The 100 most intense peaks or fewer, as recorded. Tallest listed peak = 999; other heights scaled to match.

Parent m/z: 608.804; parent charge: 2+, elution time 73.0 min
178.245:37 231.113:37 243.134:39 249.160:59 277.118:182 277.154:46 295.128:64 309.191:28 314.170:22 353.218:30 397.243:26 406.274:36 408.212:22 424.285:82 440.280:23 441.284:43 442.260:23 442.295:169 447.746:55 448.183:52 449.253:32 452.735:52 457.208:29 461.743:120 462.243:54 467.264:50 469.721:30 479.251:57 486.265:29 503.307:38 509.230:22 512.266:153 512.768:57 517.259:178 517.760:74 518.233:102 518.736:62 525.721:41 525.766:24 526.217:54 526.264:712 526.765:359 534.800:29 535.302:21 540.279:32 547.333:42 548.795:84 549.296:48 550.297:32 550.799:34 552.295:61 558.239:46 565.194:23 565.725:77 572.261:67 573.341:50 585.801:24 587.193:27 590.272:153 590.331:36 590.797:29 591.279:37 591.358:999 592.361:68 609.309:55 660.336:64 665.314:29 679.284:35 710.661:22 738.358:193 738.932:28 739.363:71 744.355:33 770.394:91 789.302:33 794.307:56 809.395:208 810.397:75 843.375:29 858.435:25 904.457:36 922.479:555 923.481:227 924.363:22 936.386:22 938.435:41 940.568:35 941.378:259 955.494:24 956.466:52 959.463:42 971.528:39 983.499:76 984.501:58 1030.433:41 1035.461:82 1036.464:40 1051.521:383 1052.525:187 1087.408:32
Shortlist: {"TRFFGEALEF": 0.99}
Cleavages seen: 5 of 9; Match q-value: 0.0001
Ions assigned: 295.128 y2, 408.212 y3, 479.251 y4, 665.314 y6, 552.295 b4, 738.358 b6, 809.395 b7, 922.479 b8, 461.743 b8++, 1051.521 b9, 526.264 b9++, 277.118 y2-H2O, 452.735 b8-H2O++, 517.259 b9-H2O++, 243.134 internal LE, 314.170 internal EAL, 462.243 b8++ isotope, 517.760 b9-H2O++ isotope, 526.765 b9++ isotope, 739.363 b6 isotope, 810.397 b7 isotope, 923.481 b8 isotope, 1052.525 b9 isotope

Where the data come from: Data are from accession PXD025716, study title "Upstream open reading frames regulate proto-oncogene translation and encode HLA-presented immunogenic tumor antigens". Sampled organism(s): Homo sapiens. Digestion: none; peptides measured without protease treatment. Method used for fragmentation: CID.